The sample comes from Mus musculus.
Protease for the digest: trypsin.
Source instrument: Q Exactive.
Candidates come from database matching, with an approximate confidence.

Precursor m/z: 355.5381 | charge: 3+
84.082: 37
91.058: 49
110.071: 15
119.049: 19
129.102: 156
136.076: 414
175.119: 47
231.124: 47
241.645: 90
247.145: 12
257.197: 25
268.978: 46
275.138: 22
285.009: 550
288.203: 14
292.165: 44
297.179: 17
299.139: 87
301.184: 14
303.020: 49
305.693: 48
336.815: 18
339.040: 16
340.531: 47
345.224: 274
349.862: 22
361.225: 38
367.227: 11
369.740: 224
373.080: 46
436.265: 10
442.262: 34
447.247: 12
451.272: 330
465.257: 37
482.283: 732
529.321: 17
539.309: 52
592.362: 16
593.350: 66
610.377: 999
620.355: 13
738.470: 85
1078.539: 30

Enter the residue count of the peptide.
Its length is 8 residues.

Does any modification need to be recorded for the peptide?
No, none.

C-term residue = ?
Arginine, R.

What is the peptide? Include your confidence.
YYKKHGIR
Estimated probability: 99%

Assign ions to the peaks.
175.119 (y_1) | 288.203 (y_2) | 345.224 (y_3) | 482.283 (y_4) | 241.645 (y_4^2) | 610.377 (y_5) | 305.693 (y_5^2) | 738.470 (y_6) | 369.740 (y_6^2) | 451.272 (y_7^2) | 301.184 (y_7^3) | 292.165 (b_4^2) | 465.257 (y_4-17) | 593.350 (y_5-17) | 297.179 (y_5-17^2) | 361.225 (y_6-17^2) | 299.139 (a_2) | 349.862 (p-17^3) | 257.197 (internal-KK) | 436.265 (internal-KHGI) | 84.082 (imm. K-17) | 110.071 (imm. H) | 136.076 (imm. Y)